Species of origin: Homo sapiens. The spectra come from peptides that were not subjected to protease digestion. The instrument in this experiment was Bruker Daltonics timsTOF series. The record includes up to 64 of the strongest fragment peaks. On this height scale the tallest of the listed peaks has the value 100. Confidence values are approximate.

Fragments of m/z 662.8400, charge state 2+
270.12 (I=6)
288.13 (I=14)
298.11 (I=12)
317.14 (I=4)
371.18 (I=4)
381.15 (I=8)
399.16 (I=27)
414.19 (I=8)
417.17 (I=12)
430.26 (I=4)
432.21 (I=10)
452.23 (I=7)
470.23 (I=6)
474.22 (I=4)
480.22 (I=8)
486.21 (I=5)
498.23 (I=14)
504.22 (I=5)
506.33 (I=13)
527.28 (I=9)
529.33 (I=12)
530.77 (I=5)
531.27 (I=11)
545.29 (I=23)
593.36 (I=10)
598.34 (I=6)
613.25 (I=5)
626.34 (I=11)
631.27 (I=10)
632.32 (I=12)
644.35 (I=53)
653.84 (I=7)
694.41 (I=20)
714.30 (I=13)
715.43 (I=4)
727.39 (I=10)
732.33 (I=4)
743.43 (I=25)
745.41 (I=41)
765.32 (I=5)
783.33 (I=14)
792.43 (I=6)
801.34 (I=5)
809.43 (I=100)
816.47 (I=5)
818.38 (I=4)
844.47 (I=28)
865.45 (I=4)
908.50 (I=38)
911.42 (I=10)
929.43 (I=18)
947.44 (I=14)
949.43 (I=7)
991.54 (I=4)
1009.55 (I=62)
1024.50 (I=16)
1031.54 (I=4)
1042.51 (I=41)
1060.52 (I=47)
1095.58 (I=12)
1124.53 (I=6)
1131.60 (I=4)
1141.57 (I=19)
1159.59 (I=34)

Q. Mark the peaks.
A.
506.33  y4
593.36  y5 +S
694.41  y6 +T
809.43  y7 +D
908.50  y8 +V
1009.55  y9 +T
417.17  b3 +EWT
631.27  b5 +VD
947.44  b8 +TSK
474.22  b8^2+
1060.52  b9 +L
530.77  b9^2+
1159.59  b10 +V
991.54  y9-18
298.11  b2-18
399.16  b3-18
498.23  b4-18
613.25  b5-18
714.30  b6-18
801.34  b7-18
929.43  b8-18
1042.51  b9-18
1141.57  b10-18
288.13  a2
1131.60  a10
653.84  prec-18^2+
430.26  TSKL internal
432.21  DTSK internal

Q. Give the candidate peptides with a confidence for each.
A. EWTVDTSKLVF
Match confidence: near certain, 99%
Next best: n/a

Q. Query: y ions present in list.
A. y4, y5, y6, y7, y8 and y9.